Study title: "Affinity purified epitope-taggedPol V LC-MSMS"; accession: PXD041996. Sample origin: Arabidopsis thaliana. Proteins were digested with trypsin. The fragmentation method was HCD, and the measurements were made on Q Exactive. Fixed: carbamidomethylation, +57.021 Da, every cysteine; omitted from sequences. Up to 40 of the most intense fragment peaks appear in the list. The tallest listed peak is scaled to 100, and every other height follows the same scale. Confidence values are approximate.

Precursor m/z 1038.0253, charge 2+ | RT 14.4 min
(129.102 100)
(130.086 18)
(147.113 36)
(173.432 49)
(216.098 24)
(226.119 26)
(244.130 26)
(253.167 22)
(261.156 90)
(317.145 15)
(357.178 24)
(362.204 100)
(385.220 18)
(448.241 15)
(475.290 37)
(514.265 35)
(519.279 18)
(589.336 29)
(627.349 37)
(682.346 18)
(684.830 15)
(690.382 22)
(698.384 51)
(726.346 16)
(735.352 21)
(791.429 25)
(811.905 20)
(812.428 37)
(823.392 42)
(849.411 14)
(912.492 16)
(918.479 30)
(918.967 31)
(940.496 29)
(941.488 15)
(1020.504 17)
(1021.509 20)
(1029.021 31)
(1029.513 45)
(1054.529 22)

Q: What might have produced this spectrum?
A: IRDELANQNTETTNLTNK
P(correct): 99%

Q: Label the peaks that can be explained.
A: 129.102 is y1-H2O+; 362.204 is y3+; 261.156 is y2+; 698.384 is b6+; 1029.513 is precursor-NH3++; 812.428 is b7+; 627.349 is b5+; 475.290 is y4+; 147.113 is y1+; 514.265 is b4+; 1029.021 is precursor-H2O++; 589.336 is y5+; 940.496 is b8+; 244.130 is y2-NH3+; 791.429 is y7+; 216.098 is internal NT; 1054.529 is b9+; 690.382 is y6+; 253.167 is b2-NH3+; 735.352 is b13-NH3++; 1021.509 is y9+; 385.220 is b3+; 130.086 is y1-NH3+; 912.492 is a8+; 684.830 is b12-NH3++; 317.145 is internal TTN

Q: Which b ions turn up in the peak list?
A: b3, b4, b5, b6, b7, b8 and b9.

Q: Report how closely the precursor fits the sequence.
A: From the calculated m/z, 1038.0218, an error of +3.4 ppm follows.

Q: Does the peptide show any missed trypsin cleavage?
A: 1, located after R2.